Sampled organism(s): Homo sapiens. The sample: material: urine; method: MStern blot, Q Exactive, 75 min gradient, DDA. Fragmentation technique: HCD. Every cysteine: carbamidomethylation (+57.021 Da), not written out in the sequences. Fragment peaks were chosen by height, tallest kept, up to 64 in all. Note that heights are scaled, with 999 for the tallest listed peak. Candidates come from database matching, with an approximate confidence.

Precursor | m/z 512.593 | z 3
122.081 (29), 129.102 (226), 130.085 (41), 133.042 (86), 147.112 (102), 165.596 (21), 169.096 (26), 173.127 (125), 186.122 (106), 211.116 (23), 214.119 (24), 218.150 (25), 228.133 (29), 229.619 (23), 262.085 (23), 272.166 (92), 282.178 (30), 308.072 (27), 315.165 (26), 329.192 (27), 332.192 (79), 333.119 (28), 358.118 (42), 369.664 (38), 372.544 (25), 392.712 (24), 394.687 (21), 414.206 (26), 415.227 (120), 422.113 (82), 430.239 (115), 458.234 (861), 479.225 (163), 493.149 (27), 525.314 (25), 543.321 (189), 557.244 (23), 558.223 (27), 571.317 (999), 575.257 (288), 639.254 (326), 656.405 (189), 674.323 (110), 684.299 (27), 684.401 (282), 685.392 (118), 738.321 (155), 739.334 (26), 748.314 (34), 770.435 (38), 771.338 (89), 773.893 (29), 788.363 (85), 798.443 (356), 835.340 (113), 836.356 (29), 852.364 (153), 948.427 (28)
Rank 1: ARTELLNVCM[Oxidation]NAK
Assignment confidence: 99%
Not ruled out: n/a
PTMs: oxidation on M10
Explained intensity: 86%
Bond coverage: 10 of 12
Protein match: Folate receptor alpha (FOLR1, P15328)
Observed mass: 1534.757 Da
Marked peaks:
147.112,y1 +K
218.150,y2 +A
332.192,y3 +N
479.225,y4 +M[Oxidation]
639.254,y5 +C
738.321,y6 +V
369.664,y6²⁺
852.364,y7 +N
329.192,b3 +ART
458.234,b4 +E
229.619,b4²⁺
571.317,b5 +L
684.401,b6 +L
798.443,b7 +N
129.102,y1-H2O
130.085,y1-NH3
315.165,y3-NH3
415.227,y4-CH4SO
575.257,y5-CH4SO
674.323,y6-CH4SO
788.363,y7-CH4SO
835.340,y7-NH3
948.427,y8-NH3
211.116,b2-NH3
430.239,a4
543.321,a5
656.405,a6
186.122,int(NV-CO)
214.119,int(NV)
228.133,int(LN)
262.085,int(M[Oxidation]N)
308.072,int(CM[Oxidation])
333.119,int(M[Oxidation]NA)
422.113,int(CM[Oxidation]N)
493.149,int(CM[Oxidation]NA)
133.042,Imm-C(cam)